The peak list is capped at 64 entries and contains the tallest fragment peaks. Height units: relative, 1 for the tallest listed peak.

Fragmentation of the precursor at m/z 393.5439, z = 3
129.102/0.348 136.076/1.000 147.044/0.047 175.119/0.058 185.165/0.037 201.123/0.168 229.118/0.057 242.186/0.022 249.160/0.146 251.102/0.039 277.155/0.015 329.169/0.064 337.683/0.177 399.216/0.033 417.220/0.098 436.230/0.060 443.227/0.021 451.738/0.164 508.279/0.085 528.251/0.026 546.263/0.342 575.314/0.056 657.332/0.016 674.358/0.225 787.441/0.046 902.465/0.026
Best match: YLDLKENQR (high, 99%)
Modified residues: none
Molecular formula: C51H83N15O17
Calculated mass: 1177.6091 Da
Precursor error: +0.6 ppm
Share of listed intensity explained: 82%
Backbone bonds with an ion: 7 of 8
Termini: one end was not made by the enzyme
Order not fixed by the main ion series: N7-Q8
Ion assignments:
* 175.119 = y1
* 417.220 = y3
* 546.263 = y4
* 674.358 = y5
* 337.683 = y5 2+
* 787.441 = y6
* 902.465 = y7
* 451.738 = y7 2+
* 508.279 = y8 2+
* 277.155 = b2
* 528.251 = y4-H2O
* 657.332 = y5-NH3
* 329.169 = y5-NH3 2+
* 443.227 = y7-NH3 2+
* 249.160 = a2
* 201.123 = internal LD-CO
* 229.118 = internal LD
* 242.186 = internal LK
* 136.076 = immonium Y

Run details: Sample origin: Homo sapiens. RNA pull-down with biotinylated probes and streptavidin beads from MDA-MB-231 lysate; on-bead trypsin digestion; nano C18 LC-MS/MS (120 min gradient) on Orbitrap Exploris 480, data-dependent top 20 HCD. Conditions of this sample: strain: MDA-MB-231; material: cell lysate; extract: RNA pull-down with biotinylated antisense probe, on-bead tryptic digest. Proteins were subjected to digestion with trypsin. Spectra from Orbitrap Exploris 480, fragmentation method HCD.